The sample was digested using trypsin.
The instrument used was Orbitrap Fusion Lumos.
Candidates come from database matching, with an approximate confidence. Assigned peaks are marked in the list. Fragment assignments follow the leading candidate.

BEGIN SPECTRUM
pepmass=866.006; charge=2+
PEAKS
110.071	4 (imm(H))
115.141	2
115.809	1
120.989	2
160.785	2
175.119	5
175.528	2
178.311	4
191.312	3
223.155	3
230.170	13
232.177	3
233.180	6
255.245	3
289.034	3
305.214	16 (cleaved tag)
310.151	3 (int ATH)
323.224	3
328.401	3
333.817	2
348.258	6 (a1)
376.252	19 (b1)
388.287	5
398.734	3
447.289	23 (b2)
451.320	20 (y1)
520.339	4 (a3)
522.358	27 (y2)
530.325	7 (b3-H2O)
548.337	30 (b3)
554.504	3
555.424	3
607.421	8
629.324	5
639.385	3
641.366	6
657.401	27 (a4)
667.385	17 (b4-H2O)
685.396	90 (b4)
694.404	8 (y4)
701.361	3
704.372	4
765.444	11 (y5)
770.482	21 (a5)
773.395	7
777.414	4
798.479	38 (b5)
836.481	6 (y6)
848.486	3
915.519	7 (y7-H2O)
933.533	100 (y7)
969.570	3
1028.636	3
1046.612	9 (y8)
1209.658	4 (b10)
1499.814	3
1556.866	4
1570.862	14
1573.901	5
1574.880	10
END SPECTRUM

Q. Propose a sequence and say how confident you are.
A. {"[TMTpro]-AATHIPAAGDAK[TMTpro]": 0.99}

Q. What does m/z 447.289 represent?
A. m/z 447.289: b2, the first 2 residues (AA), charge 1+.

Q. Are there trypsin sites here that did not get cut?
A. The peptide contains none.

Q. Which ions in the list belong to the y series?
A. y1, y2, y4, y5, y6, y7 and y8.

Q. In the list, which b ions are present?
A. b1, b2, b3, b4, b5 and b10.